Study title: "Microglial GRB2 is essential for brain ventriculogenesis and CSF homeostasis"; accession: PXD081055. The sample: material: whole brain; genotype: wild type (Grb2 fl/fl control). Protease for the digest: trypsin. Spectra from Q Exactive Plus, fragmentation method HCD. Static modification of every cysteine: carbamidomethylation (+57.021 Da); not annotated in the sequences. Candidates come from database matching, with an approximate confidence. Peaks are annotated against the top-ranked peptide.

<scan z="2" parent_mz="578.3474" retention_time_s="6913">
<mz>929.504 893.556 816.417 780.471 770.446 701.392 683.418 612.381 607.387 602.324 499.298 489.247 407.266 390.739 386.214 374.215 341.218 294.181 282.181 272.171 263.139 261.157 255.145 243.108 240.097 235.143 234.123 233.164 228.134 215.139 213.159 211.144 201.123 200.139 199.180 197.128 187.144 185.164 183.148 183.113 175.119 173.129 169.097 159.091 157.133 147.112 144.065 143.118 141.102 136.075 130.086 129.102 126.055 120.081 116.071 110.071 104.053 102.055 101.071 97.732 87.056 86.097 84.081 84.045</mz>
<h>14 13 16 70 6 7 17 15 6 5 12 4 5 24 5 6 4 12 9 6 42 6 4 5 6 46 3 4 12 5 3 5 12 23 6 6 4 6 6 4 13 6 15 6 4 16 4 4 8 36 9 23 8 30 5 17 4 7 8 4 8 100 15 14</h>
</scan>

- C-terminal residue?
  Arginine, written R.

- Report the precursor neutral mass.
  M = (m/z − 1.00728) × 2 = 1154.680 Da.

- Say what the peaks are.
  immonium L/I (86.10) | immonium N (87.06) | immonium Y (136.08) | internal PA-CO (141.10) | internal PA (169.10) | y1 (175.12) | internal LP-CO (183.15) | internal VL-CO (185.16) | internal LP (211.14) | internal VL (213.16) | a2 (235.14) | y2-NH3 (255.15) | b2 (263.14) | y2 (272.17) | internal LPA (282.18) | y3 (386.21) | y7++ (390.74) | y4 (499.30) | y5 (612.38) | y6 (683.42) | y7 (780.47) | y8 (893.56)

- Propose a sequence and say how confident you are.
  YVLPAILNPR [0.99]
Another precursor seems to contribute: NLLDVIDQAR, 2+, precursor 578.82. Ions: b2 (228.13) | b3 (341.22) | y3 (374.22) | y5 (602.32) | y6 (701.39) | y7 (816.42) | y8 (929.50)